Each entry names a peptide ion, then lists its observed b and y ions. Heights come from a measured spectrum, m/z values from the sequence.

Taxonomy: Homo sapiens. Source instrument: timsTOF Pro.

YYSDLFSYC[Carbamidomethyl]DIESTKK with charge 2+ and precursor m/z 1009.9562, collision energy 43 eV
<peaks>
327.134  56% b2,
376.255  15% y3,
414.166  69% b3,
463.287  39% y4,
529.193  100% b4,
592.330  55% y5,
642.277  42% b5,
705.414  18% y6,
789.345  75% b6,
820.441  49% y7,
876.377  44% b7,
980.472  49% y8,
1143.535  46% y9,
1230.567  33% y10,
1314.498  20% b10,
1377.635  15% y11,
1490.720  14% y12,
1556.625  13% b12
</peaks>

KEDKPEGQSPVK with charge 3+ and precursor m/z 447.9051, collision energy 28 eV
<peaks>
258.145  32% b2,
343.234  60% y3,
373.172  30% b3,
392.695  72% b7^2,
421.224  99% y8^2,
430.266  47% y4,
485.272  44% y9^2,
500.241  63% b9^2,
501.267  30% b4,
542.785  30% y10^2,
558.325  33% y5,
598.320  22% b5,
607.307  41% y11^2,
615.346  38% y6,
727.362  34% b6,
744.389  13% y7,
841.441  100% y8,
912.442  21% b8
</peaks>

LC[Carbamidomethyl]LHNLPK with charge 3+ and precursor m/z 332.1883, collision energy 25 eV
<peaks>
244.166  100% y2,
274.122  67% b2,
357.250  99% y3,
471.293  72% y4,
608.352  54% y5,
638.308  67% b5
</peaks>

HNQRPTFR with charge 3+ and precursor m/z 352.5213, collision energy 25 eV
<peaks>
252.109  57% b2,
260.648  100% y4^2,
317.164  87% b5^2,
380.168  58% b3,
423.235  47% y3,
459.749  56% y7^2,
520.288  66% y4,
536.269  11% b4,
633.322  22% b5
</peaks>

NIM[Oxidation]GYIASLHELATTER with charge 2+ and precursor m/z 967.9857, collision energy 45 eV
<peaks>
228.134  36% b2,
375.170  100% b3,
432.191  11% b4,
506.257  8% y4,
577.294  11% y5,
595.254  58% b5,
690.378  43% y6,
708.339  34% b6,
779.376  34% b7,
819.421  24% y7,
866.408  48% b8,
956.480  45% y8,
979.492  48% b9,
1069.564  47% y9,
1156.596  51% y10,
1227.633  35% y11,
1340.717  8% y12,
1560.802  8% y14
</peaks>

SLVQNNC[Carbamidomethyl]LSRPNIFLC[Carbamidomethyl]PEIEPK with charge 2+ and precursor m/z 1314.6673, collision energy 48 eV
<peaks>
244.166  62% y2,
373.208  36% y3,
486.292  29% y4,
712.388  100% y6,
872.418  43% y7,
985.502  27% y8
</peaks>

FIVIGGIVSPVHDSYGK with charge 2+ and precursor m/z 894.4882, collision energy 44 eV
<peaks>
261.160  76% b2,
360.228  100% b3,
454.230  18% y4,
473.312  41% b4,
530.334  26% b5,
569.257  19% y5,
587.355  52% b6,
700.439  21% b7,
706.315  22% y6,
799.508  20% b8,
805.384  5% y7,
902.437  37% y8,
989.469  23% y9,
1088.537  18% y10,
1201.621  29% y11,
1219.720  18% b12,
1258.643  30% y12,
1315.664  27% y13,
1428.748  12% y14,
1527.817  16% y15
</peaks>

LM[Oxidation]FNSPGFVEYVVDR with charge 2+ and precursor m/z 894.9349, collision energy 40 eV
<peaks>
261.127  78% b2,
290.146  20% y2,
389.214  18% y3,
408.195  86% b3,
488.283  52% y4,
522.238  73% b4,
609.270  80% b5,
651.346  51% y5,
706.323  7% b6,
780.389  38% y6,
879.457  50% y7,
910.413  7% b8,
1009.481  29% b9,
1026.526  32% y8,
1083.547  18% y9,
1138.524  17% b10,
1180.600  100% y10,
1267.632  6% y11,
1381.675  60% y12,
1400.656  22% b12,
1528.743  59% y13
</peaks>

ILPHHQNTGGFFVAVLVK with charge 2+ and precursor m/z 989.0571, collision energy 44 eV
<peaks>
246.181  92% y2,
359.265  60% y3,
458.334  54% y4,
461.287  53% b4,
529.371  93% y5,
598.346  57% b5,
628.439  13% y6,
726.405  87% b6,
775.508  59% y7,
840.448  100% b7,
941.495  66% b8,
998.517  39% b9,
1379.768  30% y13,
1618.849  31% b15
</peaks>

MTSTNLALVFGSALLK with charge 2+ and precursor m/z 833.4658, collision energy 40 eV
<peaks>
233.095  36% b2,
373.281  46% y3,
421.175  45% b4,
444.318  33% y4,
531.350  53% y5,
535.218  97% b5,
588.372  82% y6,
648.302  43% b6,
719.339  35% b7,
735.440  100% y7,
832.423  56% b8,
834.508  39% y8,
931.492  41% b9,
947.592  41% y9,
1018.630  57% y10,
1078.560  27% b10,
1131.714  15% y11,
1245.757  16% y12,
1346.804  18% y13
</peaks>

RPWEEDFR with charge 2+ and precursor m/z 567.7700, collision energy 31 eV
<peaks>
254.161  3% b2,
322.187  100% y2,
437.214  20% y3,
440.240  7% b3,
566.257  17% y4,
569.283  8% b4,
695.299  14% y5,
698.326  21% b5,
813.353  44% b6,
881.379  25% y6,
960.421  11% b7,
978.432  17% y7
</peaks>